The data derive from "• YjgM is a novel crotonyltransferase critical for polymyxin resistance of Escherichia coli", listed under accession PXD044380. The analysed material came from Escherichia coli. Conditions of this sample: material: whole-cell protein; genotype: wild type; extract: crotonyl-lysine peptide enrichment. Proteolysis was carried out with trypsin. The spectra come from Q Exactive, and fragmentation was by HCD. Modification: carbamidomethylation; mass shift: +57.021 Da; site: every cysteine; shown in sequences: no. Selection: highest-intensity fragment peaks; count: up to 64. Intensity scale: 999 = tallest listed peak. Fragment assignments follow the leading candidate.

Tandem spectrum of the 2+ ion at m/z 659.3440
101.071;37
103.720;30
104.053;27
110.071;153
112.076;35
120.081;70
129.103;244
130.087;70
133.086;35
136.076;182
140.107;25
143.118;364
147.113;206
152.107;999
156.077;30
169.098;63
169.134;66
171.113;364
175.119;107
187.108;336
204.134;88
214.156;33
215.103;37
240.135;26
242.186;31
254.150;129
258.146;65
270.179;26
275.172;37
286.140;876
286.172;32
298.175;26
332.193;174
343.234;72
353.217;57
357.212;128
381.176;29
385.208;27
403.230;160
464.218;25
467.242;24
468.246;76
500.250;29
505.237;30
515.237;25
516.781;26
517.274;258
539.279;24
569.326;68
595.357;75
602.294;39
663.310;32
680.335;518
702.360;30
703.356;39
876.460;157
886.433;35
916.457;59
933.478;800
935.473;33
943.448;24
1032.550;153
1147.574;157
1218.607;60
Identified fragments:
- y_1 +K, 147.11
- y_2 +Q, 275.17
- y_3 +G, 332.19
- y_4 +A, 403.23
- y_5 +N, 517.27
- y_6 +Y, 680.34
- y_7 +K[Crotonyl], 876.46
- y_8 +G, 933.48
- y_8++, 467.24
- y_9 +V, 1032.55
- y_9++, 516.78
- y_10 +D, 1147.57
- y_11 +A, 1218.61
- b_2 +VA, 171.11
- b_3 +D, 286.14
- b_4 +V, 385.21
- y_1-H2O, 129.10
- y_1-NH3, 130.09
- y_5-NH3, 500.25
- y_6-NH3, 663.31
- y_8-NH3, 916.46
- a_2, 143.12
- a_3, 258.15
- a_4, 357.21
- internal-DV-CO, 187.11
- internal-DV, 215.10
- internal-GK[Crotonyl], 254.15
- internal-VGK[Crotonyl], 353.22
- internal-DVGK[Crotonyl], 468.25
- Q immonium, 101.07
- Y immonium, 136.08
Rank 1: VADVGK[Crotonyl]YNAGQK - 0.99
Modifications: crotonylation on K6
Precursor error: +0.7 ppm
Matched intensity: 70%
Backbone bonds with an ion: 11 of 11
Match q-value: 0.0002
Source protein: Formate dehydrogenase, nitrate-inducible, cytochrome b556(Fdn) subunit (fdnI, P0AEK8)
Organism: Escherichia coli
Observed mass: 1316.673 Da
Order not fixed by the main ion series: none